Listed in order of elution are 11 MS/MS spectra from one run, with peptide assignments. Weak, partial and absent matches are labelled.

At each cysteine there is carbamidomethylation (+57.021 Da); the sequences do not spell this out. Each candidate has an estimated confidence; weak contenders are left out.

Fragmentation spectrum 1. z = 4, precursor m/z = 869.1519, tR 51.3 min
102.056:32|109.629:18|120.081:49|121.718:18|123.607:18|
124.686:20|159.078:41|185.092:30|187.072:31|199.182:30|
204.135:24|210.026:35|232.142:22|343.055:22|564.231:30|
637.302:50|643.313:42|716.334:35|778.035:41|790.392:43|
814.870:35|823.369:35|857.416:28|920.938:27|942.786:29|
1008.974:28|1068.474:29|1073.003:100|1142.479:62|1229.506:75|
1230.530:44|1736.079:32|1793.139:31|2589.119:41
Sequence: DAAGKGHVLGGSSPGHADVGSSAEVSGDFNETTSSGK isolated at M+1, tentative
Interpreted peaks: 1073.003 [b24 2+]; 1229.506 [y12]; 1142.479 [y11]; 637.302 [b7]; 120.081 [imm. F]; 159.078 [a2]; 823.369 [y8]; 102.056 [imm. E]; 187.072 [b2]; 185.092 [int(SP)]; 857.416 [b19 2+]; 920.938 [b21-NH3 2+]; 204.135 [y2]

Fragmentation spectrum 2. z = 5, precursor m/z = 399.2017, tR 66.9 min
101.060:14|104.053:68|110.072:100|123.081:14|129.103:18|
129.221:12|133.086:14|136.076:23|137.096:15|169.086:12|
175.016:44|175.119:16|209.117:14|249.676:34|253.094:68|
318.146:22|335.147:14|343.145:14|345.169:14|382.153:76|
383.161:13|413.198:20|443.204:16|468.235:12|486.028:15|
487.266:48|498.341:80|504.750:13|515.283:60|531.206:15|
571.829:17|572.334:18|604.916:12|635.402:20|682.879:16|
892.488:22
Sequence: HDFMPGYLHEQHPLLR isolated at M+2, firm
Interpreted peaks: 110.072 [imm. H]; 498.341 [y4]; 382.153 [b3-H2O]; 104.053 [imm. M]; 253.094 [b2]; 515.283 [y8 2+]; 487.266 [y12 3+]; 249.676 [y4 2+]; 136.076 [imm. Y]; 892.488 [y7]; 318.146 [int(PGY)]; 635.402 [y5]; 572.334 [y9 2+ iso1]; 571.829 [y9 2+]; 175.119 [y1]; 531.206 [b4]; 343.145 [b6 2+]

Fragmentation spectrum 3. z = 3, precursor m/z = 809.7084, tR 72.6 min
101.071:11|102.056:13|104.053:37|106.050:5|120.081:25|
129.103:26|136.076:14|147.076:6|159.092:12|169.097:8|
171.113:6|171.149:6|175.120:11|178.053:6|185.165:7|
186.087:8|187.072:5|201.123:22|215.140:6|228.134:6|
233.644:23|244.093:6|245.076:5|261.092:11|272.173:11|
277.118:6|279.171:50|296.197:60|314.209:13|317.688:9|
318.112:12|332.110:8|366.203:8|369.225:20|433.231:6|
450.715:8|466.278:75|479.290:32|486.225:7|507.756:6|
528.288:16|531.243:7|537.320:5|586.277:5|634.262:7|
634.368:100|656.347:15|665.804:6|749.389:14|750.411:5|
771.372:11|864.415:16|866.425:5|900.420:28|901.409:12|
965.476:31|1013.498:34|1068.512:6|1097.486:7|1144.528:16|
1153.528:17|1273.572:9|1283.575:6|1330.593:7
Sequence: SRNAVQDELMEGMTDDPAPPPR isolated at M+1, firm
Interpreted peaks: 634.368 [y6]; 466.278 [y4]; 104.053 [imm. M]; 1013.498 [b9]; 965.476 [y9]; 900.420 [b8]; 233.644 [y4 2+]; 369.225 [y3]; 1153.528 [y11]; 528.288 [b5]; 864.415 [y8]; 1144.528 [b10]; 656.347 [b6]; 749.389 [y7]; 102.056 [imm. E]; 318.112 [int(MEG)]; 101.071 [imm. Q]; 175.120 [y1]; 272.173 [y2]; 771.372 [b7]; 261.092 [int(ME)]; 317.688 [y6 2+]; 1273.572 [b11]; 186.087 [int(NA)]; 450.715 [b8 2+]; 169.097 [int(PA)]; 332.110 [int(TDD)]; 1330.593 [b12]; 171.113 [int(AV)]; 228.134 [int(VQ)]; 665.804 [b12 2+]; 244.093 [int(QD)]; 537.320 [y5]; 187.072 [int(EG)]; 245.076 [int(DE)]

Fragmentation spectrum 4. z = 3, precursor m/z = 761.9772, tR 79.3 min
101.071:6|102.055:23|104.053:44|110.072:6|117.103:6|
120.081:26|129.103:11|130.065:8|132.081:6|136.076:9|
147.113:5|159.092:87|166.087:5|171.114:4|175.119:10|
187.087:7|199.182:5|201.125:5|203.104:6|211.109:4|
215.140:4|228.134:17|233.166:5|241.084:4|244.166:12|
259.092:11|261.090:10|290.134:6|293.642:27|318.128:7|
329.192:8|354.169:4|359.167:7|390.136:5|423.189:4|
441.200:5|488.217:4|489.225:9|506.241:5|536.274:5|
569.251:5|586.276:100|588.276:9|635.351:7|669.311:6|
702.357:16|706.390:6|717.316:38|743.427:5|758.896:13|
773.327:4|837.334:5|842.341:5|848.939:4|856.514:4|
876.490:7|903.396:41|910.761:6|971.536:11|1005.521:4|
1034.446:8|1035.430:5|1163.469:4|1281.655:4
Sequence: VQMENNGSMEEMWMPCGPR isolated at M+1, firm
Interpreted peaks: 586.276 [y5]; 159.092 [imm. W]; 104.053 [imm. M]; 903.396 [y7]; 717.316 [y6]; 293.642 [y5 2+]; 102.055 [imm. E]; 228.134 [b2]; 259.092 [int(EE)]; 175.119 [y1]; 261.090 [int(ME)]; 489.225 [y4]; 329.192 [y3]; 1034.446 [y8]; 318.128 [int(MW)]; 359.167 [y6 2+]; 101.071 [imm. Q]; 290.134 [int(MW-CO)]; 569.251 [y5-NH3]; 390.136 [int(MEE)]; 842.341 [b8-H2O]; 773.327 [b7]; 1163.469 [y9]; 211.109 [b2-NH3]; 241.084 [int(EE-H2O)]; 488.217 [b4]

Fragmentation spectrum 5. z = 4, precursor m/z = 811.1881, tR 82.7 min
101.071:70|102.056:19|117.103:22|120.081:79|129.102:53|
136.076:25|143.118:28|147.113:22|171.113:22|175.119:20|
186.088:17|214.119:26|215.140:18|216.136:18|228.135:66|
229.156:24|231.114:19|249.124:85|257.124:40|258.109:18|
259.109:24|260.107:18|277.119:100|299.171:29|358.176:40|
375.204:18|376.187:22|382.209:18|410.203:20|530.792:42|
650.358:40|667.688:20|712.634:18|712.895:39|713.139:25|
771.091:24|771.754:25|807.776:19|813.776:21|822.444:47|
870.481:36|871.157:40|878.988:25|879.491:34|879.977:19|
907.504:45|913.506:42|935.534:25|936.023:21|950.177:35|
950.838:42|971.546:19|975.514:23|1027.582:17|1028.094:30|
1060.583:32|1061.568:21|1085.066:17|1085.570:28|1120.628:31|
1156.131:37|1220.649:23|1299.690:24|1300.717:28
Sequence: EFVQQGLQAGELAIISKEPAAPYERPALSK isolated at M+1, good
Interpreted peaks: 277.119 [b2]; 249.124 [a2]; 120.081 [imm. F]; 101.071 [imm. Q]; 228.135 [int(VQ)]; 129.102 [y1-H2O]; 822.444 [y15 2+]; 530.792 [y9 2+]; 358.176 [b3-H2O]; 650.358 [y12 2+]; 257.124 [int(QQ)]; 1156.131 [y22 2+]; 870.481 [y25 3+]; 879.491 [y16 2+ iso1]; 1060.583 [y9]; 1120.628 [y21 2+]; 299.171 [int(QGL)]; 143.118 [int(GL-CO)]; 935.534 [y17 2+]; 878.988 [y16 2+]; 136.076 [imm. Y]; 771.091 [y22 3+]; 259.109 [b2-H2O]; 1299.690 [y12]; 376.187 [b3]; 147.113 [y1]; 171.113 [int(GL)]; 813.776 [y23 3+]; 102.056 [a1]; 216.136 [y2-H2O]; 258.109 [int(AGE)]; 375.204 [int(FVQ)]; 186.088 [int(QG)]; 1027.582 [y19 2+]

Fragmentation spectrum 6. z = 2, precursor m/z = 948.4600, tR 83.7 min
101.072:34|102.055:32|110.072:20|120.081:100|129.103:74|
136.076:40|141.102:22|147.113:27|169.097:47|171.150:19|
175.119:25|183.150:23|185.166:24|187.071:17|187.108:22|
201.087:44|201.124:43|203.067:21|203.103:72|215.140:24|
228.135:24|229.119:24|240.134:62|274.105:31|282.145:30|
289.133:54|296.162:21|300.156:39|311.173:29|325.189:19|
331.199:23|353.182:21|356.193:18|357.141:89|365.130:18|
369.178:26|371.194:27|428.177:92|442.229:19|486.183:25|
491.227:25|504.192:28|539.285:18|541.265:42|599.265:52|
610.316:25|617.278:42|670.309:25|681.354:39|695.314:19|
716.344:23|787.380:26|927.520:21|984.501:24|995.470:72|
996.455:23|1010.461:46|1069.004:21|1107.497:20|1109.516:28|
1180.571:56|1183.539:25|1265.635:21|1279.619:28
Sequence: SDAETLVAVSDLGFCKPS, firm
Interpreted peaks: 120.081 [imm. F]; 203.103 [y2]; 1180.571 [y11]; 599.265 [b6-H2O]; 1010.461 [y9]; 617.278 [b6]; 102.055 [imm. E]; 274.105 [b3]; 1109.516 [y10]; 1279.619 [y12]; 504.192 [b5]; 787.380 [b8]; 486.183 [b5-H2O]; 491.227 [y4]; 716.344 [b7]; 331.199 [y3]; 203.067 [b2]; 695.314 [y6]; 365.130 [int(GFC)]

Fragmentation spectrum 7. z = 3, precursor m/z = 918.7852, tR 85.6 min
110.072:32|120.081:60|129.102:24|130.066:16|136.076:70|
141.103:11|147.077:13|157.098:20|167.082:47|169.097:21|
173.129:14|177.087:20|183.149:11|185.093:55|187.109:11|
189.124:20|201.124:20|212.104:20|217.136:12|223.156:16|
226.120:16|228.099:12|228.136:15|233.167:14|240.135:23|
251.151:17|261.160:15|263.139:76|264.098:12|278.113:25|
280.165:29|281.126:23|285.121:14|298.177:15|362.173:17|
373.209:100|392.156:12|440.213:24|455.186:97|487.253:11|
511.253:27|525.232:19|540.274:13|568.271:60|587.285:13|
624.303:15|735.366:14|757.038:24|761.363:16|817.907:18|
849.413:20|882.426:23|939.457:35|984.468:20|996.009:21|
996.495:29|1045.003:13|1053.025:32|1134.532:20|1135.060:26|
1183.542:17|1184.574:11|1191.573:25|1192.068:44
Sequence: MWHLPVADRSEQALENLNYNPSIG, good
Interpreted peaks: 373.209 [y4]; 455.186 [b3]; 136.076 [imm. Y]; 568.271 [b4]; 1192.068 [b20 2+ iso1]; 939.457 [b16 2+]; 110.072 [imm. H]; 1053.025 [b18 2+]; 280.165 [int(PSI-H2O)]; 1191.573 [b20 2+]; 882.426 [b15 2+]; 996.009 [b17 2+]; 189.124 [y2]; 1134.532 [b19 2+]; 817.907 [b14 2+]; 761.363 [b13 2+]; 298.177 [int(PSI)]; 540.274 [a4]; 228.099 [b3 2+]; 392.156 [int(NYN)]; 487.253 [y5]

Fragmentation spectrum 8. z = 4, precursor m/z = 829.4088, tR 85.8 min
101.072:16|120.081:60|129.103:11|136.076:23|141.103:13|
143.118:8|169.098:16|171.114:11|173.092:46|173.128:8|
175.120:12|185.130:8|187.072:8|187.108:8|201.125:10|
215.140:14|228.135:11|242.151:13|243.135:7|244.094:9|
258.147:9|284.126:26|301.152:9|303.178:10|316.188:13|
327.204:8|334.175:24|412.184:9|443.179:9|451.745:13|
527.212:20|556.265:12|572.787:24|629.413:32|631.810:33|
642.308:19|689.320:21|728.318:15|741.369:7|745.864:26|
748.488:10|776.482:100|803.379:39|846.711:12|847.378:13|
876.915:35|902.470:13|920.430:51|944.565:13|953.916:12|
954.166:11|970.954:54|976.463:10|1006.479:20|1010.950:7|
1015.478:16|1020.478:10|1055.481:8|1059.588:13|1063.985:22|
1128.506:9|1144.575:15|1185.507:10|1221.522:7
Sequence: LRVFLFPADQDATSFDIDSTGDLRNSEQR isolated at M+1, good
Interpreted peaks: 776.482 [b6]; 120.081 [imm. F]; 970.954 [y17 2+]; 920.430 [y16 2+]; 173.092 [int(AT)]; 803.379 [y14 2+]; 876.915 [y15 2+]; 631.810 [y11 2+]; 629.413 [b5]; 745.864 [y13 2+]; 284.126 [int(PAD)]; 1063.985 [y19 2+]; 689.320 [y12 2+]; 527.212 [int(PADQD)]; 1006.479 [y18 2+]; 101.072 [imm. Q]; 169.098 [int(PA)]; 1015.478 [y27 3+]; 902.470 [y7]; 944.565 [b8]; 451.745 [y7 2+]; 141.103 [int(PA-CO)]; 1059.588 [b9]; 175.120 [y1]; 846.711 [y23 3+]; 748.488 [a6]; 303.178 [y2]; 412.184 [int(PADQ)]; 244.094 [int(DQ)]; 1055.481 [y19-NH3 2+]; 187.072 [int(AD)]

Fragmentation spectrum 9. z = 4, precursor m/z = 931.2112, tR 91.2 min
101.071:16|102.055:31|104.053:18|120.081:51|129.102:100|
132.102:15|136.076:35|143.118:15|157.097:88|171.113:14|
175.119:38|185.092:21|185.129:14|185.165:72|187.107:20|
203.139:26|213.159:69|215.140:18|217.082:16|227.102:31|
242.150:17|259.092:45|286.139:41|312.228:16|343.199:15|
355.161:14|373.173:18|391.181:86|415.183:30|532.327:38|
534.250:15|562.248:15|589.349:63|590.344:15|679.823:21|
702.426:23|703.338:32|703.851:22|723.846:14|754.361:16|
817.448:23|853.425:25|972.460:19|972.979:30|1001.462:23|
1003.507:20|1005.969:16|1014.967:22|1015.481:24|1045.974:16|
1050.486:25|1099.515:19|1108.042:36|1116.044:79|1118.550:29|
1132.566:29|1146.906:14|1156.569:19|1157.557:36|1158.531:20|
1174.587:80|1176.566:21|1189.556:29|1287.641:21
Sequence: VIVSENGDKVDTGMSGIDDSALASAIGNGEDLGPFIR isolated at M+2, fair; VIVSEN(+0.98)GDKVDTGMSGIDDSALASAIGNGEDLGPFIR isolated at M+1, speculative
The 1 Da shift has two readings: isotope or deamidation.
Interpreted peaks, taking the likeliest candidate: 1174.587 [y11]; 185.165 [a2]; 213.159 [b2]; 589.349 [y5]; 120.081 [imm. F]; 286.139 [int(GID)]; 532.327 [y4]; 175.119 [y1]; 1157.557 [y11-NH3]; 102.055 [imm. E]; 415.183 [int(GEDL)]; 702.426 [y6]; 817.448 [y7]; 1001.462 [b20-H2O 2+]; 1003.507 [y9]; 1156.569 [b11]; 104.053 [imm. M]; 373.173 [int(VDTG)]; 242.150 [int(AIG)]; 312.228 [b3]; 1045.974 [b21 2+]; 343.199 [y6-NH3 2+]

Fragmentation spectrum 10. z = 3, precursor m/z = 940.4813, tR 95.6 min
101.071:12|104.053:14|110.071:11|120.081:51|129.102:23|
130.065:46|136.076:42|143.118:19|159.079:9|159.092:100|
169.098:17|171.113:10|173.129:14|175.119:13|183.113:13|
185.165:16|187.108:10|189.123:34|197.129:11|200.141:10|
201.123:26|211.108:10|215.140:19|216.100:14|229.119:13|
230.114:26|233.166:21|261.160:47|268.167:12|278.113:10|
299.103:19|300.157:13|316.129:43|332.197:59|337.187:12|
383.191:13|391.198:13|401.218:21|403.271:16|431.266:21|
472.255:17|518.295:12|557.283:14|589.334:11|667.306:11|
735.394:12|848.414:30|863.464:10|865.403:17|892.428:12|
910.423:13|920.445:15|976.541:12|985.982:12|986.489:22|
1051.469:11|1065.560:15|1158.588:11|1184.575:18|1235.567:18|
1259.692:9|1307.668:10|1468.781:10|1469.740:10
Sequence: LFAVSAGSDPPAALVTLEGHEGPVWEVA, good
Interpreted peaks: 159.092 [imm. W]; 332.197 [b3]; 120.081 [imm. F]; 261.160 [b2]; 189.123 [y2]; 848.414 [b9]; 233.166 [a2]; 431.266 [b4]; 403.271 [a4]; 300.157 [y3-H2O]; 383.191 [int(EGPV)]; 337.187 [int(PPAA)]; 518.295 [b5]; 589.334 [b6]; 1158.588 [b24 2+]; 110.071 [imm. H]; 171.113 [y2-H2O]

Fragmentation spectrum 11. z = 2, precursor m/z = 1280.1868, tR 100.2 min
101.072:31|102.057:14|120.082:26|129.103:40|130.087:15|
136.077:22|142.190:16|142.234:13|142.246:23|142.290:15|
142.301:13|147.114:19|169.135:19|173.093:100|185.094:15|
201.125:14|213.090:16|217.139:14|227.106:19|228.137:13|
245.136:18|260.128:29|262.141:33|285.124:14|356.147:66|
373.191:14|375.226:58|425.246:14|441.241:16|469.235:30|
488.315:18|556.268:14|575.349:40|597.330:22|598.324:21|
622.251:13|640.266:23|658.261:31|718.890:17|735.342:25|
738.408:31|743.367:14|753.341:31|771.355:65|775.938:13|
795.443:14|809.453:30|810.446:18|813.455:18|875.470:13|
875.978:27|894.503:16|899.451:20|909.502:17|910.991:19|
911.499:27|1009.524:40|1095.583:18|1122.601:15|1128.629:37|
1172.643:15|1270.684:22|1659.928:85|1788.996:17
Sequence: GASSPEEIKPVEVLIAEAYSIIDK isolated at M+1, firm
Interpreted peaks: 1659.928 [y15]; 356.147 [int(PEE)]; 771.355 [b8]; 375.226 [y3]; 129.103 [y1-H2O]; 575.349 [y5]; 1009.524 [y9]; 1128.629 [y20 2+]; 262.141 [y2]; 753.341 [b8-H2O]; 101.072 [a2]; 738.408 [y6]; 809.453 [y7]; 469.235 [int(PEEI)]; 875.978 [b17 2+ iso1]; 911.499 [b18 2+ iso1]; 640.266 [b7-H2O]; 597.330 [int(PEEIK)]; 1270.684 [p-H2O 2+]; 136.077 [imm. Y]; 899.451 [b9]; 910.991 [b18 2+]; 147.114 [y1]; 227.106 [int(PE)]; 488.315 [y4]; 1095.583 [b11]; 718.890 [b14 2+]; 130.087 [y1-NH3]; 185.094 [int(SP)]; 1122.601 [y10]; 285.124 [b4-H2O]; 201.125 [int(SI)]; 102.057 [imm. E]; 875.470 [b17 2+]

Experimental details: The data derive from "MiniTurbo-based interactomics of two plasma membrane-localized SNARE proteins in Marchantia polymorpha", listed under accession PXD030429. The sample material stems from Marchantia polymorpha. The study sets up miniTurbo-based proximity biotin labelling in the liverwort Marchantia polymorpha, using the plasma membrane SNARE proteins MpSYP12A and MpSYP13B as baits. Streptavidin pulldowns are compared with a Myc co-immunoprecipitation approach to identify candidate interactors of each SNARE. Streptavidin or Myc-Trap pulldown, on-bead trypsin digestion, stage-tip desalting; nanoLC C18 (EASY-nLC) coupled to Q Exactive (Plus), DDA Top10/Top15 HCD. Proteins were cut into peptides with trypsin. Mass spectrometer Q Exactive, fragmentation HCD.